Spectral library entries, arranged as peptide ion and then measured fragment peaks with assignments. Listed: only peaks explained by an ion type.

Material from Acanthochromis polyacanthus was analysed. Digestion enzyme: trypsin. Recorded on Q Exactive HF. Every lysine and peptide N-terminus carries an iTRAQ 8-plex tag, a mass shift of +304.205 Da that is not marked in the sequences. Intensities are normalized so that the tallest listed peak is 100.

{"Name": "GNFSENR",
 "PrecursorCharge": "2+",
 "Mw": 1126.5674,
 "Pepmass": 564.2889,
 "ms2": {"112.087": [10, "R-NH3 immonium"], "158.092": [10, "y1-NH3+"], "175.119": [92, "y1+"], "272.136": [39, "y2-NH3+"], "289.161": [100, "y2+"], "305.208": [19, "tag ion"], "362.231": [36, "b1+"], "476.273": [34, "b2+"], "505.232": [6, "y4+"], "595.353": [7, "a3+"], "623.343": [19, "b3+"], "652.296": [6, "y5+"], "710.374": [11, "b4+"], "766.345": [6, "y6+"], "839.410": [7, "b5+"]}}
How sure: 99%

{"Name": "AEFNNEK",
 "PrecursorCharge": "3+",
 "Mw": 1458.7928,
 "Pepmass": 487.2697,
 "ms2": {"102.055": [37, "E immonium"], "305.210": [43, "tag ion"], "348.253": [6, "a1+"], "376.247": [87, "b1+"], "451.315": [100, "y1+"], "477.295": [19, "a2+"], "505.289": [92, "b2+"], "562.347": [17, "y2-H2O+"], "580.357": [19, "y2+"], "624.363": [11, "a3+"], "652.357": [19, "b3+"], "677.374": [7, "y3-NH3+"], "694.401": [8, "y3+"], "766.400": [19, "b4+"], "791.417": [6, "y4-NH3+"]}}
How sure: 99%

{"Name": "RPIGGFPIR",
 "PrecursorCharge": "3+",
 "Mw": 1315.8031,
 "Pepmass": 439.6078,
 "ms2": {"112.087": [16, "R-NH3 immonium"], "158.093": [17, "y1-NH3+"], "175.119": [100, "y1+"], "231.159": [21, "b1++"], "271.174": [10, "y2-NH3+"], "305.210": [42, "tag ion"], "368.229": [16, "y3-NH3+"], "385.256": [12, "y3+"], "393.249": [19, "b5++"], "420.237": [12, "y8-NH3++"], "466.784": [46, "b6++"], "646.367": [37, "y6+"], "785.491": [9, "b5+"], "856.504": [20, "y8+"], "904.566": [9, "a6+"], "932.560": [10, "b6+"]}}
How sure: 99%

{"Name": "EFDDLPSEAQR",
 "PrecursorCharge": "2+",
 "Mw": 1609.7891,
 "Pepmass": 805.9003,
 "ms2": {"102.055": [10, "E immonium"], "112.087": [10, "R-NH3 immonium"], "158.093": [12, "y1-NH3+"], "175.119": [95, "y1+"], "286.150": [7, "y2-NH3+"], "305.210": [26, "tag ion"], "357.187": [7, "y3-NH3+"], "374.214": [30, "y3+"], "406.257": [12, "a1+"], "434.253": [87, "b1+"], "581.317": [12, "b2+"], "670.315": [14, "y6-NH3+"], "687.343": [50, "y6+"], "696.349": [32, "b3+"], "783.404": [7, "y7-NH3+"], "796.890": [8, "precursor-H2O++"], "797.397": [9, "precursor-NH3++"], "800.426": [100, "y7+"], "811.375": [64, "b4+"], "915.451": [38, "y8+"], "924.460": [28, "b5+"], "1030.480": [13, "y9+"], "1177.550": [39, "y10+"]}}
How sure: 99%

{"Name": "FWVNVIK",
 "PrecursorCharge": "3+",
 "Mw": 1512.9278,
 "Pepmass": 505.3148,
 "ms2": {"159.092": [40, "W immonium"], "305.210": [25, "tag ion"], "424.284": [9, "a1+"], "451.317": [100, "y1+"], "452.275": [63, "b1+"], "564.400": [54, "y2+"], "610.362": [13, "a2+"], "638.359": [43, "b2+"], "663.467": [5, "y3+"], "737.428": [19, "b3+"], "777.508": [6, "y4+"], "851.469": [35, "b4+"], "950.541": [5, "b5+"]}}
How sure: 99%